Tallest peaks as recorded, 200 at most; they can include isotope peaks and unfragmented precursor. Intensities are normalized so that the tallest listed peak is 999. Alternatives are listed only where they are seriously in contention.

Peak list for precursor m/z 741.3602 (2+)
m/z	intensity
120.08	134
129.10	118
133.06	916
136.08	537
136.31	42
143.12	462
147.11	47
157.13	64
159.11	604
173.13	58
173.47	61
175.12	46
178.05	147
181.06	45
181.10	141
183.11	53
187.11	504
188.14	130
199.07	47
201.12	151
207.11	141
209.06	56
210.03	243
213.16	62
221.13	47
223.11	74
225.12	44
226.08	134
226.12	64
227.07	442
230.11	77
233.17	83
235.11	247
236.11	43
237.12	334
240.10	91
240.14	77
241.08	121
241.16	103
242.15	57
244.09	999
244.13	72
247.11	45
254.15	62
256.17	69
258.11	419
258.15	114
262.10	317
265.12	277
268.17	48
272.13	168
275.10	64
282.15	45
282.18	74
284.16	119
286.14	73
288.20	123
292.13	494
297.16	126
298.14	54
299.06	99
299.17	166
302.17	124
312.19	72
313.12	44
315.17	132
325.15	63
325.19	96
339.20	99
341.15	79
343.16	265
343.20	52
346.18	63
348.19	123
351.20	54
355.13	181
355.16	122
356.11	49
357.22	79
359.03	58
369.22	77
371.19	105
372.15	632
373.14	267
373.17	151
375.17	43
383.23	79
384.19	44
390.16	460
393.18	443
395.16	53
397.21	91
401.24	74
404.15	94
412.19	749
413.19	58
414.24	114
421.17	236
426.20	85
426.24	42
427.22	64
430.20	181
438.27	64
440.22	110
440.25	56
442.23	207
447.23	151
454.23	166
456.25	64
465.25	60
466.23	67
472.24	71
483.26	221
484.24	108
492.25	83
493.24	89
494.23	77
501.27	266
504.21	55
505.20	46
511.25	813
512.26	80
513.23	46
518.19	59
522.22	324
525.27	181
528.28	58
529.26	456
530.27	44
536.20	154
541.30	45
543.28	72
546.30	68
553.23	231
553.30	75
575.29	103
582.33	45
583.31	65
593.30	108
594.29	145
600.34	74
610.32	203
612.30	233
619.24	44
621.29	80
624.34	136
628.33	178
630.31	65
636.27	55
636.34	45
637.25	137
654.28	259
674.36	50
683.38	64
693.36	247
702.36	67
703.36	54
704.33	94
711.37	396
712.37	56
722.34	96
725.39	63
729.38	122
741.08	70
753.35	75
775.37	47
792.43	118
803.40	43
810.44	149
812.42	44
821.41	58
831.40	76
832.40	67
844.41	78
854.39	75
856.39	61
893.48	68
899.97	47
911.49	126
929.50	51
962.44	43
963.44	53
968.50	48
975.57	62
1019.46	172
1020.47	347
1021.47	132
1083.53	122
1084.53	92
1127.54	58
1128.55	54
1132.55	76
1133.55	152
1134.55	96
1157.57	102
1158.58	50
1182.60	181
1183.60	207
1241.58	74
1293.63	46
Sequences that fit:
* SVADGVVTVTYQEN: 99%
Mods: none
Monoisotopic mass: 1480.7046 Da
Precursor mass error: +0.9 ppm
Explained intensity: 53%
Bonds covered: 12 of 13
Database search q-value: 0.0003
From protein: S-layer protein (KsCSTR_09970, A0A6G7GLF5)
Protein positions: 1108-1121
Protein's organism: Kuenenia stuttgartiensis
Precursor neutral mass: 1480.706 Da
Order not fixed by the main ion series: S1-V2
Fragment matches:
y2-H2O+	244.09
y1+	133.06
b6-H2O+	511.25
b5-H2O+	412.19
y3-H2O+	372.15
a2+	159.11
immonium Y	136.08
b2+	187.11
YQ internal	292.13
y3+	390.16
b6+	529.26
TYQ internal	393.18
QE internal	258.11
b8-H2O+	711.37
TY-CO internal	237.12
TYQE internal	522.22
y2+	262.10
TY internal	265.12
y3-NH3+	373.14
a6+	501.27
VADG internal	343.16
y5+	654.28
YQE internal	421.17
y4+	553.23
b7-H2O+	610.32
b5+	430.20
b7+	628.33
DGV internal	272.13
y4-NH3+	536.20
b4+	373.17
VT internal	201.12
b9-H2O+	810.44
y5-NH3+	637.25
b10-H2O+	911.49
TVT internal	302.17
b8+	729.38
b4-H2O+	355.16
TVT-H2O internal	284.16
b3+	258.15
DGVV internal	371.19
QE-H2O internal	240.10
VTYQ internal	492.25
b6-H2O+ isotope	512.26
GVVT internal	357.22
b3-H2O+	240.14
QE-CO internal	230.11
y7+	854.39
y6+	753.35
VTVT internal	401.24
a7+	600.34
VAD internal	286.14
GVV internal	256.17
b5-H2O+ isotope	413.19
VT-CO internal	173.13
b8-H2O+ isotope	712.37
y5-H2O+	636.27
VT-H2O internal	183.11
b10+	929.50
TY-H2O internal	247.11
b6+ isotope	530.27
TYQ-H2O internal	375.17

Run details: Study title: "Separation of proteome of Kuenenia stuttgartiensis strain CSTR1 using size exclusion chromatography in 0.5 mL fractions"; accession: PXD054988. The sample originates from Candidatus Kuenenia stuttgartensis. The sample: run type: fraction series; strain: CSTR1; material: cell extract; extract: size exclusion fraction F3 (0.5 mL); fraction: F3. Digest: trypsin. MS/MS on Orbitrap Fusion, fragmentation by HCD.